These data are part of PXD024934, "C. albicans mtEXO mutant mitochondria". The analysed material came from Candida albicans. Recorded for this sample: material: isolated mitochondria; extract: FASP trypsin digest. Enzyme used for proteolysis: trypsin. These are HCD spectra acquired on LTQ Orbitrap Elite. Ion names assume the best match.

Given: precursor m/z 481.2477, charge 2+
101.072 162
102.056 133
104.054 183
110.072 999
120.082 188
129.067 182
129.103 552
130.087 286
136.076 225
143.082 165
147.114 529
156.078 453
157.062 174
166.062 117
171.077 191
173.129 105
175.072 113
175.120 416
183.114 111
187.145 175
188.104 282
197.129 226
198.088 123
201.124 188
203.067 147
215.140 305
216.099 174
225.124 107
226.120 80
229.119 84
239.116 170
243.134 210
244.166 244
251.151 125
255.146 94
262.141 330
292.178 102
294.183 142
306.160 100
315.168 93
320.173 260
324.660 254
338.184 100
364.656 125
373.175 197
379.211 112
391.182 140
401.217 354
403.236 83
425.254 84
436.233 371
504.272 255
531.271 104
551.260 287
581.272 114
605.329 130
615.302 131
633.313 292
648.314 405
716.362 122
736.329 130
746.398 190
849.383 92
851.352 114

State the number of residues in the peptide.
8 residues long.

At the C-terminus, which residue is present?
K, lysine.

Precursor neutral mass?
Multiplying (m/z − 1.00728) by 2 gives a neutral mass of 960.481 Da.

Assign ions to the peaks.
147.114 → y1 +K
262.141 → y2 +D
391.182 → y3 +E
504.272 → y4 +I
633.313 → y5 +E
746.398 → y6 +I
216.099 → b2 +NT
129.103 → y1-H2O
130.087 → y1-NH3
373.175 → y3-H2O
615.302 → y5-H2O
198.088 → b2-H2O
188.104 → a2
102.056 → imm(E)

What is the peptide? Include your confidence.
1) NTIEIEDK | 99%

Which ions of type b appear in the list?
b2.

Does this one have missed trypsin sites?
None present.